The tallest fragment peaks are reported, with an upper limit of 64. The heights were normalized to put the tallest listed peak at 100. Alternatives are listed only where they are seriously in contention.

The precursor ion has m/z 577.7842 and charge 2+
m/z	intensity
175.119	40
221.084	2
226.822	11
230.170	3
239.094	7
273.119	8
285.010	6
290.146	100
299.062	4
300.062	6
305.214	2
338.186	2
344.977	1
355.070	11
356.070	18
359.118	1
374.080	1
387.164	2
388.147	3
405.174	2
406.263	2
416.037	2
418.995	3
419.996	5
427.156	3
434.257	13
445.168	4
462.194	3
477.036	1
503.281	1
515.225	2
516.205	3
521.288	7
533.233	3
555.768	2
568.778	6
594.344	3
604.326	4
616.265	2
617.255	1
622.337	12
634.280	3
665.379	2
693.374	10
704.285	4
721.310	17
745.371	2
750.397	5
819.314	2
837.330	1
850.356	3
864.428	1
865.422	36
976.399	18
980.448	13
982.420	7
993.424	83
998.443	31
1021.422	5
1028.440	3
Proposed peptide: (tmtpro)-ESTAGDDR
How sure: very strong, 99%
Alternatives: none
Modifications: a TMTpro tag on the N-terminus
Molecular formula: C39[13C]7H76N12[15N]2O20
Calculated monoisotopic mass: 1153.5536 Da
Mass error: +0.2 ppm
Source protein: GTPase HflX (hflX, Q6MIB6)
Order not shown by the fragments: none
Assigned peaks:
175.119	40	y1
221.084	2	n/a
226.822	11	n/a
230.170	3	n/a
239.094	7	n/a
273.119	8	y2-NH3
285.010	6	n/a
290.146	100	y2
299.062	4	n/a
300.062	6	n/a
305.214	2	tag ion
338.186	2	n/a
344.977	1	n/a
355.070	11	n/a
356.070	18	n/a
359.118	1	AGDD internal
374.080	1	n/a
387.164	2	y3-H2O
388.147	3	y3-NH3
405.174	2	y3
406.263	2	a1
416.037	2	n/a
418.995	3	n/a
419.996	5	n/a
427.156	3	n/a
434.257	13	b1
445.168	4	y4-NH3
462.194	3	y4
477.036	1	n/a
503.281	1	b2-H2O
515.225	2	y5-H2O
516.205	3	y5-NH3
521.288	7	b2
533.233	3	y5
555.768	2	n/a
568.778	6	precursor-H2O^2
594.344	3	a3
604.326	4	b3-H2O
616.265	2	y6-H2O
617.255	1	y6-NH3
622.337	12	b3
634.280	3	y6
665.379	2	a4
693.374	10	b4
704.285	4	y7-NH3
721.310	17	y7
745.371	2	n/a
750.397	5	b5
819.314	2	n/a
837.330	1	n/a
850.356	3	n/a
864.428	1	n/a
865.422	36	b6
976.399	18	n/a
980.448	13	b7
982.420	7	n/a
993.424	83	n/a
998.443	31	n/a
1021.422	5	n/a
1028.440	3	n/a

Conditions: The sample comes from Bdellovibrio bacteriovorus HD100. The protease used was trypsin. MS used: Orbitrap Fusion Lumos.